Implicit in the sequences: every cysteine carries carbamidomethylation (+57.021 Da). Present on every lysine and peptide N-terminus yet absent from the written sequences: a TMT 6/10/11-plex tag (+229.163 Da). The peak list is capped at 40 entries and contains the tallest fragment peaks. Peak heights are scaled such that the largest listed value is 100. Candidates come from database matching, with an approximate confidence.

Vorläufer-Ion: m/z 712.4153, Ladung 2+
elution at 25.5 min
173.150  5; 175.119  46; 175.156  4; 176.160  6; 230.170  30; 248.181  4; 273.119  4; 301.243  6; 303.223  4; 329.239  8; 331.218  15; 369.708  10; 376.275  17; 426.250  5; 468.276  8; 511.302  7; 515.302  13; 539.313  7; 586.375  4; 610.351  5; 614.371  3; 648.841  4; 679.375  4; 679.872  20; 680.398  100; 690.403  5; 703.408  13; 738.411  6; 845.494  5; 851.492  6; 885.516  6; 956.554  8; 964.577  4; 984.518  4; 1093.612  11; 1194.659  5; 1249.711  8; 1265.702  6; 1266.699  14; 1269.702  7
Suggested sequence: THAAQILGIDR [confident, 99%]
Formula: C59[13C]4H107N18[15N]O18
Theoretical neutral mass: 1422.8146 Da
Intensity explained: 46%
Backbone bonds with an ion: 9 of 10
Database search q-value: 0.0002
Measured neutral mass: 1422.816 Da
Order not fixed by the main ion series: I9-D10
Assigned peaks: [(175.119, "y1+"), (885.516, "y8+"), (956.554, "y9+"), (1093.612, "y10+"), (331.218, "b1+"), (468.276, "b2+"), (539.313, "b3+"), (610.351, "b4+"), (738.411, "b5+"), (369.708, "b5++"), (851.492, "b6+"), (426.250, "b6++"), (964.577, "b7+"), (511.302, "b8++"), (1249.711, "b10+"), (273.119, "y2-NH3+"), (303.223, "a1+"), (703.408, "parent-H2O++"), (230.170, "intact tag")]

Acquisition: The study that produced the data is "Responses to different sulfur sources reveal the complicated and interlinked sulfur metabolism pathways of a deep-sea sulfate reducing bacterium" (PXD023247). Sample origin: Oceanidesulfovibrio marinus. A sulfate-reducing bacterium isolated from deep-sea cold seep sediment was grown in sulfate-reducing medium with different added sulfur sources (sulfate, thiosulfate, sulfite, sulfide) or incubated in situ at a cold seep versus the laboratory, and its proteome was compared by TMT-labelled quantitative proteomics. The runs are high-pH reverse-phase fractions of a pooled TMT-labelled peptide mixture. Recorded for this sample: run type: fraction series; strain: CS1; material: cells. Cleaved with trypsin. Data were collected with HCD fragmentation on Q Exactive Plus.